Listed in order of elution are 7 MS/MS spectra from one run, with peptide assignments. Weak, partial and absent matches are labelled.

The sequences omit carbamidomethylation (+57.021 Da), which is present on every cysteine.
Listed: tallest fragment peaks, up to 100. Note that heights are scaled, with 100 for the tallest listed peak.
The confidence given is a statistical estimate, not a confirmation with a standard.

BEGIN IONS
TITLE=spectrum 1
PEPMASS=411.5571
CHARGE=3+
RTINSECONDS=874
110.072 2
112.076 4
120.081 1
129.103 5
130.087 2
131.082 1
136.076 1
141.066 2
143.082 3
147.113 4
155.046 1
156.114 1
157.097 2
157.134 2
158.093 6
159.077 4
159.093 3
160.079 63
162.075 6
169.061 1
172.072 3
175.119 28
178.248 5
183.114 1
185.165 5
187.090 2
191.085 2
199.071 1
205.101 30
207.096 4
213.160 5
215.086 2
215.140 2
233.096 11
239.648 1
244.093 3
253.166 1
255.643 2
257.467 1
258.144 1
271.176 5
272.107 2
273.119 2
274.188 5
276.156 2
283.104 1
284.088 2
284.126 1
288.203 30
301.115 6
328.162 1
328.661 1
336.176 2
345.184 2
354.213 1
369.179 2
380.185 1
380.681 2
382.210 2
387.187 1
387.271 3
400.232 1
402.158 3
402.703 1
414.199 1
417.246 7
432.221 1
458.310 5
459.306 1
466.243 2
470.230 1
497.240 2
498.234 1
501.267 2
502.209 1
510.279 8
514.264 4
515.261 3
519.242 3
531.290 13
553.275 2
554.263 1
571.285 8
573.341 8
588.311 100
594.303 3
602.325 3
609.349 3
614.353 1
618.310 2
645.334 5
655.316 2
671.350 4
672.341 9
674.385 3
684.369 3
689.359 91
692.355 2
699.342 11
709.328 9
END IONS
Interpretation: KAATELVNEEK with an M+1 precursor
How sure: 0.85
Calculated mass: 1230.6456 Da
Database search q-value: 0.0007
Peak annotations:
129.10 y1-H2O
130.09 y1-NH3
147.11 y1
183.11 b2-NH3
253.17 b3-H2O
258.14 y2-H2O
271.18 b3
276.16 y2
354.21 b4-H2O
387.19 y3-H2O
501.27 b5
519.24 y4
614.35 b6
618.31 y5

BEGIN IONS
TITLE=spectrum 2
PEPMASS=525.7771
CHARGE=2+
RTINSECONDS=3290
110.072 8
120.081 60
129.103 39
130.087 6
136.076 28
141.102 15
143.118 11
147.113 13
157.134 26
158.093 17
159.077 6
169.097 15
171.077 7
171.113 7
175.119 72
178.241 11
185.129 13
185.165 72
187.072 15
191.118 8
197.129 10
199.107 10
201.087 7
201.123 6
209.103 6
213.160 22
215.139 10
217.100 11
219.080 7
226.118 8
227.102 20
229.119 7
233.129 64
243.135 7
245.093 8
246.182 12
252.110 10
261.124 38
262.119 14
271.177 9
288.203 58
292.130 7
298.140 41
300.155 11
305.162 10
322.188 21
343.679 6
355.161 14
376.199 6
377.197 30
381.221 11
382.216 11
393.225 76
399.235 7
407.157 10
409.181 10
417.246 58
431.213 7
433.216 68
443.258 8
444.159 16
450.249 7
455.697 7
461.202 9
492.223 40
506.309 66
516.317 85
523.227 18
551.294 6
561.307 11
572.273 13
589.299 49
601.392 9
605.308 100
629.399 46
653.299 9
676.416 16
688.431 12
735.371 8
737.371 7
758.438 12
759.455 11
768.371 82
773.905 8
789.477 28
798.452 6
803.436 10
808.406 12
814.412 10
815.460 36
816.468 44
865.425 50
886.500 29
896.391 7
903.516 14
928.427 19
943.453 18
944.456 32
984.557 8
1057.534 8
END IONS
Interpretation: LAPYIDAMR with an M+1 precursor
How sure: 0.99
Calculated mass: 1048.5376 Da
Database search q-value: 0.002
Peak annotations:
136.08 immonium Y
157.13 a2
158.09 y1-NH3
175.12 y1
185.13 b2
300.16 int IDA
377.20 y3
433.22 y7(2+)
492.22 y4
605.31 y5
768.37 y6
865.43 y7

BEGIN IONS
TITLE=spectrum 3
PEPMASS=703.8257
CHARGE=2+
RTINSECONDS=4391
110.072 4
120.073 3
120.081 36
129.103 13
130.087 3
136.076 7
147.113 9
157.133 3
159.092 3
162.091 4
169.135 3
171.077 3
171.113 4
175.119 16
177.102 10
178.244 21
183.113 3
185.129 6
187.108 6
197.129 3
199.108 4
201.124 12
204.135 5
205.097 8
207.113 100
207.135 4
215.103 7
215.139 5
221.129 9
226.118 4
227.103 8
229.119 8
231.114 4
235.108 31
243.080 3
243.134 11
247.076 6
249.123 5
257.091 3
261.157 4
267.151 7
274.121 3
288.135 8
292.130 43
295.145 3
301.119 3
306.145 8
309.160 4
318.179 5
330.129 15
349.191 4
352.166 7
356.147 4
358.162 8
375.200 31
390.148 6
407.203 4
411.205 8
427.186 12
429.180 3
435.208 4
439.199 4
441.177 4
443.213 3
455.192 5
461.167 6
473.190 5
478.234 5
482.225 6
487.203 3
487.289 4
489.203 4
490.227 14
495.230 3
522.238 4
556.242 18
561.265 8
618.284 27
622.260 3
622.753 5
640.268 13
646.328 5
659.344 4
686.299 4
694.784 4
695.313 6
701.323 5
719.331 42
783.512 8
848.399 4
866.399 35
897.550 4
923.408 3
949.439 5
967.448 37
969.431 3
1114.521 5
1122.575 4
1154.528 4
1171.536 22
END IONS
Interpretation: SFGFTFTGADGGNK with an M+1 precursor
How sure: 0.99
Calculated mass: 1404.6310 Da
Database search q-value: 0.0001
Peak annotations:
120.08 immonium F
129.10 y1-H2O
130.09 y1-NH3
147.11 y1
177.10 int FG-CO
205.10 int FG
207.11 a2
221.13 int FT-CO
231.11 int FT-H2O
235.11 b2
249.12 int FT
261.16 y2
274.12 b3-H2O
288.14 int GFT-H2O
292.13 b3
306.15 int GFT
318.18 y3
352.17 int FGF
375.20 y4
411.21 a4
439.20 b4
490.23 y5
522.24 b5-H2O
561.27 y6
618.28 y7
701.32 y8-H2O
719.33 y8
848.40 y9-H2O
866.40 y9
949.44 y10-H2O
967.45 y10
1114.52 y11
1154.53 y12-NH3
1171.54 y12

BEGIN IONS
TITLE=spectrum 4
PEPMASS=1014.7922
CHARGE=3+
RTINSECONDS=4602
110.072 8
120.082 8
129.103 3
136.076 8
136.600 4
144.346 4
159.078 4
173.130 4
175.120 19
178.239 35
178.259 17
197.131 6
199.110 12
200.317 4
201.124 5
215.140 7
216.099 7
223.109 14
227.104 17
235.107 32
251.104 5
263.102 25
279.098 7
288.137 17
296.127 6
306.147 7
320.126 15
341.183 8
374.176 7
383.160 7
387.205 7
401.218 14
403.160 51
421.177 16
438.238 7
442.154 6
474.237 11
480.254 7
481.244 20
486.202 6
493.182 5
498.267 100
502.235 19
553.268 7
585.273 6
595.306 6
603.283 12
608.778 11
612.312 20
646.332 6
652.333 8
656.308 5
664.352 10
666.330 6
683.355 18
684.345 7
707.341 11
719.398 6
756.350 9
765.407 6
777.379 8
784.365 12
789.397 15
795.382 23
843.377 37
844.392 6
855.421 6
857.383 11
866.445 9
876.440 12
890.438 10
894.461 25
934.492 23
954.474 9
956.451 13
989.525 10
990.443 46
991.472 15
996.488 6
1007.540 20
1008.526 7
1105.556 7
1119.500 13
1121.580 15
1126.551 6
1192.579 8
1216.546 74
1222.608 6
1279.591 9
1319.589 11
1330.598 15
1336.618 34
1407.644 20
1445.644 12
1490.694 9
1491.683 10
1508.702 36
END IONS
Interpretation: ELGVQHMVINTNEMDNPEFCANPPER with an M+1 precursor
How sure: 0.95
Calculated mass: 3040.3477 Da
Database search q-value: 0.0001
Peak annotations:
110.07 immonium H
120.08 immonium F
175.12 y1
199.11 int PE-CO
215.14 a2
216.10 int NT
227.10 int PE
374.18 int PEF
401.22 y3
480.25 y4-H2O
481.24 y4-NH3
498.27 y4
608.78 y10(2+)
612.31 y5
646.33 b6-H2O
664.35 b6
666.33 y6-NH3
683.36 y6
777.38 b7-H2O
795.38 b7
843.38 y7
876.44 b8-H2O
894.46 b8
989.53 b9-H2O
990.44 y8
1007.54 b9
1119.50 y9
1121.58 b10
1216.55 y10
1222.61 b11
1330.60 y11
1445.64 y12

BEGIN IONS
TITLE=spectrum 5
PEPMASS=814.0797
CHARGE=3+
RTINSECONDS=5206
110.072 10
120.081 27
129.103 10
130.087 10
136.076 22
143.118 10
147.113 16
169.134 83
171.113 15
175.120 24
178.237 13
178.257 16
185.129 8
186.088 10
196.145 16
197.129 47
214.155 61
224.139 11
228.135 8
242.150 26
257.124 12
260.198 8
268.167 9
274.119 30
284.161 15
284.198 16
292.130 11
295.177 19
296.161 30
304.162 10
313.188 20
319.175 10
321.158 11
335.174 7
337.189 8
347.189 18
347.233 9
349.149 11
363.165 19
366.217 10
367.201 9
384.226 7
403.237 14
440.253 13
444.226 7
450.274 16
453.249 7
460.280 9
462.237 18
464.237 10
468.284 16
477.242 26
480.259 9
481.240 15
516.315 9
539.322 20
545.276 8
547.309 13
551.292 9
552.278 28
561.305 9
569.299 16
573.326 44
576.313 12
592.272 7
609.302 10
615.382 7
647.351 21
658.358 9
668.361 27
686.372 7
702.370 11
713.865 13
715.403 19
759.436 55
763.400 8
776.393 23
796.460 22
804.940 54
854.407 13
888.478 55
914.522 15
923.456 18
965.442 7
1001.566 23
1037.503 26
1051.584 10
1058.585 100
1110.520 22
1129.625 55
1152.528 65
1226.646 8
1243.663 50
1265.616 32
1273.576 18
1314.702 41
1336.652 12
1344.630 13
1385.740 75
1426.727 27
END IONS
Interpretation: PVSGGFLVQEPDYHVLEPESLK
How sure: 0.90
Calculated mass: 2439.2322 Da
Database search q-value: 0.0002
Peak annotations:
110.07 immonium H
120.08 immonium F
129.10 y1-H2O
130.09 y1-NH3
136.08 immonium Y
147.11 y1
169.13 a2
197.13 b2
260.20 y2
284.16 b3
347.23 y3
545.28 b6
573.33 y5
658.36 b7
702.37 y6
713.87 y12(2+)
914.52 y8
1051.58 y9
1426.73 y12

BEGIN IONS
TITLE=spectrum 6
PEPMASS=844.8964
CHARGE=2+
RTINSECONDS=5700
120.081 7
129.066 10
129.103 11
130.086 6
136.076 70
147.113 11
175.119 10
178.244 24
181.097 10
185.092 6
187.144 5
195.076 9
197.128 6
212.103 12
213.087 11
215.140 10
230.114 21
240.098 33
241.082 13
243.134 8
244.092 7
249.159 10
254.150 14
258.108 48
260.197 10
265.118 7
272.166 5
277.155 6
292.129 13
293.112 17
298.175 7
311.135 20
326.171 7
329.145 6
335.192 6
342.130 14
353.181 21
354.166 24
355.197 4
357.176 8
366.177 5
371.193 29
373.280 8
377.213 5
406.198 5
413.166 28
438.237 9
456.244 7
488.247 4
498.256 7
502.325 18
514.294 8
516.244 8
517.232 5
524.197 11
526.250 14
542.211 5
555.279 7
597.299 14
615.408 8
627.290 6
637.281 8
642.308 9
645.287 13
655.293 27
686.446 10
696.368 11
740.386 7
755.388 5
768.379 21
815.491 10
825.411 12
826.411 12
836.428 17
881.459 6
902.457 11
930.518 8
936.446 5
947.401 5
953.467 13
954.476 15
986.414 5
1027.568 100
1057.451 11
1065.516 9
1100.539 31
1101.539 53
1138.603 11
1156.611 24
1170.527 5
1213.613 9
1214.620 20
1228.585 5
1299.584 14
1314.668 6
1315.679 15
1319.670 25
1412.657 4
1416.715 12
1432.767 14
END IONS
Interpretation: EQAMYYFLSGYTSK with an M+1 precursor
How sure: 0.90
Calculated mass: 1686.7600 Da
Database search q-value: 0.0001
Peak annotations:
120.08 immonium F
129.10 y1-H2O
130.09 y1-NH3
136.08 immonium Y
147.11 y1
230.11 a2
240.10 b2-H2O
241.08 b2-NH3
258.11 b2
311.14 b3-H2O
329.15 b3
335.19 y3
498.26 y4
555.28 y5
642.31 y6
755.39 y7
902.46 y8
1065.52 y9
1228.59 y10
1412.66 y12-H2O

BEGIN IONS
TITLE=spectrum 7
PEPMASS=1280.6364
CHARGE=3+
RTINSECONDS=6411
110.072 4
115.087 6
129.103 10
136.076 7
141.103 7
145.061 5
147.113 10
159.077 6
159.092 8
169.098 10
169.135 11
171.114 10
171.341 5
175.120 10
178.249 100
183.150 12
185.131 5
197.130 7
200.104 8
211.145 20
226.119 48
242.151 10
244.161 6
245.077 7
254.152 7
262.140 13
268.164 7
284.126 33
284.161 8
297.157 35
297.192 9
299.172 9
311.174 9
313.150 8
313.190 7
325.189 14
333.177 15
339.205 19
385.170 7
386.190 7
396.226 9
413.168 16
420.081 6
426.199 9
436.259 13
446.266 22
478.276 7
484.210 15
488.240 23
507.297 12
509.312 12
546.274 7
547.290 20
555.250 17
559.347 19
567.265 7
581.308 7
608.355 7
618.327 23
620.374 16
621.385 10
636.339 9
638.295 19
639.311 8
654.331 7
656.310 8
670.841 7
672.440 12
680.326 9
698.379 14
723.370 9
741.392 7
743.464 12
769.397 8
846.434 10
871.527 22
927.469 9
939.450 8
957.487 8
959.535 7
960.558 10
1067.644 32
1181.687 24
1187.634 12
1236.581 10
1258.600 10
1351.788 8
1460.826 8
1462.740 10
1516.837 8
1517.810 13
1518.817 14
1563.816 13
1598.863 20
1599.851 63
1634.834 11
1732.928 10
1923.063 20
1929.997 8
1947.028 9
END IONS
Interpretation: LGMPADEAATIMGAIGNHEEEYGQAVNPVGAALILADK with an M+3 precursor
How sure: 0.80
Other possibilities: LGMPADEAATIMGAIGN[Deamidated]HEEEYGQAVNPVGAALILADK with an M+2 precursor (prob. 0.05)
Peak annotations for the leading candidate:
110.07 immonium H
129.10 y1-H2O
136.08 immonium Y
147.11 y1
171.11 b2
262.14 y2
333.18 y3
436.26 y9(2+)
446.27 y4
559.35 y5
567.27 b6-H2O
672.44 y6
743.46 y7
871.53 y9
1067.64 y11
1181.69 y12
1258.60 b13
1351.79 y14

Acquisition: Organism of origin: Moorella thermoacetica ATCC 39073. Conditions of this sample: strain: ATCC 39073. For digestion, trypsin was used. MS/MS on Orbitrap Fusion Lumos, fragmentation by HCD.